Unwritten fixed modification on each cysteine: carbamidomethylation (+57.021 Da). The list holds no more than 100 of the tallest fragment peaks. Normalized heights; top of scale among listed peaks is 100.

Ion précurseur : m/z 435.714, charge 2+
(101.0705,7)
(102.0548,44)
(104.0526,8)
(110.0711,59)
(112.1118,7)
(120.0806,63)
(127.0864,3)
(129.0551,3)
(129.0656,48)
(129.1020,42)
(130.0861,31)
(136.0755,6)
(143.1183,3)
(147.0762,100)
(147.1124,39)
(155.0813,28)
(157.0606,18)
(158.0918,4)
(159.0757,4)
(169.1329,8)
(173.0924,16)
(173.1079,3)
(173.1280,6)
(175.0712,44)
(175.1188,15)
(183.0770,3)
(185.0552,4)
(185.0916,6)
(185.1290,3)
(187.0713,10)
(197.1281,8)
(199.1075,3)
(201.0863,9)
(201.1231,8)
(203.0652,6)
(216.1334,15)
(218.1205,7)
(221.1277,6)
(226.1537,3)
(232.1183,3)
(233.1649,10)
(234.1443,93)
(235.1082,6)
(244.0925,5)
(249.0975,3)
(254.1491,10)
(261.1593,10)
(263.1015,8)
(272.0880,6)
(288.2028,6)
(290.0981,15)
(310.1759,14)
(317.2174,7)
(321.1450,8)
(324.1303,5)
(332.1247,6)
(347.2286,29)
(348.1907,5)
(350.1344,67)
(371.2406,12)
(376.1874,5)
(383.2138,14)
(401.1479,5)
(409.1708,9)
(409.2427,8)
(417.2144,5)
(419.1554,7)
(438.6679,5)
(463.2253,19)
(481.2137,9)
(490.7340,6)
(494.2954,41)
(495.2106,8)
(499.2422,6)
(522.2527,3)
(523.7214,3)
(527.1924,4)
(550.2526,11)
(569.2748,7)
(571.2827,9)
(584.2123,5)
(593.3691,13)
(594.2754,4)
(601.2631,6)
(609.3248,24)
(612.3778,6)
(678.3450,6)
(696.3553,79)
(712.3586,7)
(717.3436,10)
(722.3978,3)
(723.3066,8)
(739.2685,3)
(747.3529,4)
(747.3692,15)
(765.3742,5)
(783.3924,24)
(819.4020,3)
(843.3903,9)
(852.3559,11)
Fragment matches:
147.11 y1
234.14 y2
347.23 y3
494.30 y4
609.32 y5
696.36 y6
783.39 y7
175.07 b2
129.10 y1-H2O
130.09 y1-NH3
216.13 y2-H2O
678.35 y6-H2O
765.37 y7-H2O
157.06 b2-H2O
244.09 b3-H2O
147.08 a2
173.13 internal-IS-CO
185.06 internal-SD-H2O
201.12 internal-IS
203.07 internal-SD
233.16 internal-FI-CO
235.11 internal-DF-CO
261.16 internal-FI
263.10 internal-DF
272.09 internal-SSD-H2O
290.10 internal-SSD
332.12 internal-SDF-H2O
348.19 internal-FIS
350.13 internal-SDF
376.19 internal-DFI
120.08 immonium F
Best hit: SSSDFISK (almost certain, 99%)
Mods: none; Backbone bonds with an ion: 7 of 7; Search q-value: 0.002

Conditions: The proteins were cleaved with trypsin. Data acquired on Orbitrap Fusion Lumos.